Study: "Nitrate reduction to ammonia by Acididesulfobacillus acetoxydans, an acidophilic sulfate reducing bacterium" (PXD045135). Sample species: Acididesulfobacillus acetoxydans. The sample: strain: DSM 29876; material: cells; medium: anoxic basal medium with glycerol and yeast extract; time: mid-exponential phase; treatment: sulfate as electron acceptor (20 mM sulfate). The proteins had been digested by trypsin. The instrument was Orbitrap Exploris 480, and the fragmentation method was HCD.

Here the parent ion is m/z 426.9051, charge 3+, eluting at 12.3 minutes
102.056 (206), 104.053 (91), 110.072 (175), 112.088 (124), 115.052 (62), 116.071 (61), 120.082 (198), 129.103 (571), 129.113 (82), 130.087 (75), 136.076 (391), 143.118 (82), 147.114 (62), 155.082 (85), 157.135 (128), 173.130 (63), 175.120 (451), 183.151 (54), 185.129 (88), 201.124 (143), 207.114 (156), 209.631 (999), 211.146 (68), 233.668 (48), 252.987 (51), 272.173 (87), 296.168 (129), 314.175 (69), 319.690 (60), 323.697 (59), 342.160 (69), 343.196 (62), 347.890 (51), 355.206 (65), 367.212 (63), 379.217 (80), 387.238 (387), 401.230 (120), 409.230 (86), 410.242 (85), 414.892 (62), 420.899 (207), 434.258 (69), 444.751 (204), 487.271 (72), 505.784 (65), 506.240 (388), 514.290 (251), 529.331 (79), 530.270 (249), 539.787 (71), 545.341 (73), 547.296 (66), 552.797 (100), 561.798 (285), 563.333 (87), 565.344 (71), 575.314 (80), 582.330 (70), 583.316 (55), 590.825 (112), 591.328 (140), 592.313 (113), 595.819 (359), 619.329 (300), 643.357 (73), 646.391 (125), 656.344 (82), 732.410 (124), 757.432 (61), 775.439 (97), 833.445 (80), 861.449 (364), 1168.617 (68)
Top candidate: AYRDILESRR
Chance of being right: 99%
Alternatives: none in contention
Monoisotopic mass: 1277.6840 Da
Mass error: +7.4 ppm
Explained intensity: 54%
Bond coverage: 6 of 9
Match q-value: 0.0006
Protein: Bacterial regulatory proteins, tetR family (DEACI_0355, A0A8S0X6F3)
Observed mass: 1277.693 Da
Residues the ladder does not order: A1-R3, S8-R9
Ions assigned:
y1 +R: 175.120
y3²⁺ +SR: 209.631
y4 +E: 547.296
y6²⁺ +IL: 387.238
y7²⁺ +D: 444.751
b4: 506.240
b5 +I: 619.329
b6 +L: 732.410
b7 +E: 861.449
b9²⁺ +SR: 552.797
y3-NH3: 401.230
y4-NH3: 530.270
y5-NH3: 643.357
y8-NH3²⁺: 514.290
y9-NH3²⁺: 595.819
a2: 207.114
a5: 591.328
precursor-H2O³⁺: 420.899
immonium E: 102.056
immonium R-NH3: 112.088
immonium R: 129.113
immonium Y: 136.076